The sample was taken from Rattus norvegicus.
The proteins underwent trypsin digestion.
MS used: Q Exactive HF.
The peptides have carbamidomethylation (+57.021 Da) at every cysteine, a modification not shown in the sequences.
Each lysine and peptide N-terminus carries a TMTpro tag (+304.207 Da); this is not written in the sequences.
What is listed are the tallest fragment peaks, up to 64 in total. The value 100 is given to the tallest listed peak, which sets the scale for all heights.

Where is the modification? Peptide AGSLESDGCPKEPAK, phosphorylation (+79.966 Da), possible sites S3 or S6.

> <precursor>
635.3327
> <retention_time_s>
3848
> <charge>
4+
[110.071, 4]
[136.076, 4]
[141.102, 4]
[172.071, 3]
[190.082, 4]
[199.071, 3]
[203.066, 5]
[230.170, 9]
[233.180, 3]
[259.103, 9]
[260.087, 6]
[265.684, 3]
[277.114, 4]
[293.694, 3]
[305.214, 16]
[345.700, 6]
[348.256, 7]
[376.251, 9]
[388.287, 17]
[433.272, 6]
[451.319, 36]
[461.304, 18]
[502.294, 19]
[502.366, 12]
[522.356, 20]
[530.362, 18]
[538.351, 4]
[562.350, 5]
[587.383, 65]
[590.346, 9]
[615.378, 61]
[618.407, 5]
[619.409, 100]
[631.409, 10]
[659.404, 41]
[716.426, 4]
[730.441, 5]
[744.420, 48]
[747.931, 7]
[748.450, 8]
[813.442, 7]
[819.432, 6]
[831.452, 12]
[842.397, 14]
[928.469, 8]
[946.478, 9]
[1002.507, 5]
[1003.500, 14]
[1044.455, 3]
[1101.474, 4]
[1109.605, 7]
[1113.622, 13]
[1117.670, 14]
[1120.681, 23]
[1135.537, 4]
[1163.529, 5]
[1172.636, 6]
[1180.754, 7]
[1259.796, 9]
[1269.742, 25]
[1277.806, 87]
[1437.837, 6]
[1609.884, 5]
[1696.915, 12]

The peptide is AGS(ph)LESDGCPKEPAK; the site is S3. Ion(s) b5+ at 842.397 and y10+ at 1696.915: match for S3, no match for S6.

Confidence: confident, 99%
Fragment annotation:
| m/z | ion |
|---|---|
| 203.066 | internal-SD |
| 260.087 | internal-SDG |
| 305.214 | intact tag |
| 348.256 | a1+ |
| 376.251 | b1+ |
| 433.272 | b2+ |
| 451.319 | y1+ |
| 502.294 | b3-H3PO4+ |
| 502.366 | internal-PK-CO |
| 522.356 | y2+ |
| 530.362 | internal-PK |
| 562.350 | internal-KE |
| 615.378 | b4-H3PO4+ |
| 619.409 | y3+ |
| 659.404 | internal-PKE |
| 730.441 | y4-H2O+ |
| 744.420 | b5-H3PO4+ |
| 747.931 | y8++ |
| 748.450 | y4+ |
| 819.432 | internal-CPKE |
| 831.452 | b6-H3PO4+ |
| 842.397 | b5+ |
| 946.478 | b7-H3PO4+ |
| 1003.500 | b8-H3PO4+ |
| 1044.455 | b7+ |
| 1101.474 | b8+ |
| 1163.529 | b9-H3PO4+ |
| 1180.754 | y5+ |
| 1259.796 | y6-H2O+ |
| 1277.806 | y6+ |
| 1437.837 | y7+ |
| 1609.884 | y9+ |
| 1696.915 | y10+ |